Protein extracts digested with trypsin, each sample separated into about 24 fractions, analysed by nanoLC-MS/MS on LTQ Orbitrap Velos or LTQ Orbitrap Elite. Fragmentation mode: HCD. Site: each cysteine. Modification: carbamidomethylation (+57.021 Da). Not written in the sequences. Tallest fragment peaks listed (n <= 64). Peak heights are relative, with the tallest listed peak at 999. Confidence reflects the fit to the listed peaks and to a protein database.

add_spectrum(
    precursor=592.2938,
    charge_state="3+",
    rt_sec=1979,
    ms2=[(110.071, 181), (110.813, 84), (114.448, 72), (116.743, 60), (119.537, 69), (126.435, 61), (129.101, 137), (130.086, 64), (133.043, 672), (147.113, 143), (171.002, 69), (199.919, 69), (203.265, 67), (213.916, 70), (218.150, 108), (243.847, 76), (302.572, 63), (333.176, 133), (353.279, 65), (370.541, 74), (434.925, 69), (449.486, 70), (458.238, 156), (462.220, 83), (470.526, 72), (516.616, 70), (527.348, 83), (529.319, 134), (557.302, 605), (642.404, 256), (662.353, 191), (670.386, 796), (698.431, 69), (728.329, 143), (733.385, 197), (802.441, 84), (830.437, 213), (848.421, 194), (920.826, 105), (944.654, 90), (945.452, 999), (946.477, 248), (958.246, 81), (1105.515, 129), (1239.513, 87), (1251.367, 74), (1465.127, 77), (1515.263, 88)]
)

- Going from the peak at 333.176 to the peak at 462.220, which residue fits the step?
  Gap: 129.044 | Match: glutamate (E) | Residue mass: 129.043

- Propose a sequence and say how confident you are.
  - SRDVVICPDASLEDAK | very strong

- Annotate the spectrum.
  {"945.452": "y9", "670.386": "b6", "133.043": "imm. C(cam)", "557.302": "b5", "458.238": "b4", "147.113": "y1", "129.101": "y1-H2O", "333.176": "y3", "218.150": "y2", "462.220": "y4", "130.086": "y1-NH3"}

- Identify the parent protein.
  Parkinson disease protein 7 (PARK7, Q99497), residues 47 to 62.

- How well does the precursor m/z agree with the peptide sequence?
  Using the theoretical m/z of 592.2928, one obtains an error of +1.6 ppm.